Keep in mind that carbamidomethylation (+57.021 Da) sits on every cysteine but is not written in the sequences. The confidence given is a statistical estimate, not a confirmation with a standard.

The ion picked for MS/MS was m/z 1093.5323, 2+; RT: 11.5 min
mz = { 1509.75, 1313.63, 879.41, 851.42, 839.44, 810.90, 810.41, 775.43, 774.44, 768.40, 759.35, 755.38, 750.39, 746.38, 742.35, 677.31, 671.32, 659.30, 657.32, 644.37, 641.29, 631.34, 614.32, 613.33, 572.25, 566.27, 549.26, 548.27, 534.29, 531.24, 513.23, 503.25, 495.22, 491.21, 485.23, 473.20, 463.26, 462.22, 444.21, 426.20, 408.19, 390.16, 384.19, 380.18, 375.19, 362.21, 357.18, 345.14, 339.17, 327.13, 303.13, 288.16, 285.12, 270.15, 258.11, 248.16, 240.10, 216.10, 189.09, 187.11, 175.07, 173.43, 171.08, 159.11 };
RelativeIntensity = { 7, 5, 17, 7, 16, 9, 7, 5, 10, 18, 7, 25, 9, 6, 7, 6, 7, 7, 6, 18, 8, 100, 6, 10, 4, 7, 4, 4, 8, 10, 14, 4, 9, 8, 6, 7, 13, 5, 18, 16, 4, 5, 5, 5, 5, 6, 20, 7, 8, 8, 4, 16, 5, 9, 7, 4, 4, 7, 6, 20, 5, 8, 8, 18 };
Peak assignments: {"y2 +TK": 248.16, "y3 +N": 362.21, "y4 +T": 463.26, "y5 +A": 534.29, "y6 +P": 631.34, "y7 +H": 768.40, "y8 +A": 839.44, "y12": 1313.63, "y12^2": 657.32, "y14 +PV": 1509.75, "y14^2": 755.38, "b2 +SV": 187.11, "b3 +T": 288.16, "b4 +S": 375.19, "b5 +S": 462.22, "b6 +S": 549.26, "b7 +Q": 677.31, "y6-H2O": 613.33, "y6-NH3": 614.32, "y7-H2O": 750.39, "y14-H2O^2": 746.38, "y15-H2O^2": 810.41, "y15-NH3^2": 810.90, "b3-H2O": 270.15, "b4-H2O": 357.18, "b5-H2O": 444.21, "b6-H2O": 531.24, "b7-H2O": 659.30, "a2": 159.11, "internal TS-H2O": 171.08, "internal SS": 175.07, "internal TS": 189.09, "internal SQ": 216.10, "internal SSQ-H2O": 285.12, "internal SSQ": 303.13, "internal PATN": 384.19, "internal SSSQ": 390.16, "internal PATNT": 485.23, "internal PVTCN": 572.25, "internal PVTCNV": 671.32}
Suggested sequence: SVTSSSQPVTCNVAHPATNTK (prob. 0.99)
Mods: only the fixed ones | Elemental formula: C89H148N28O34S | Intensity explained: 70% | Cleavages seen: 14 of 20 | Precursor neutral mass: 2185.050 Da | Termini: one end was not made by the enzyme | Order not fixed by the main ion series: S1-V2, P8-V9, T10-V13, T20-K21

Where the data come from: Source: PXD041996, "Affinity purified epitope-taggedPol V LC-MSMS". The sample was taken from Arabidopsis thaliana. Anti-FLAG affinity purification of Pol V from T87 cells, anion exchange, filter-aided urea/IAA processing, trypsin digestion; C18 nanoLC 60 min gradient, Q Exactive data-dependent top 10 HCD. Digest: trypsin. Mass spectrometer: Q Exactive. Fragmentation method: HCD.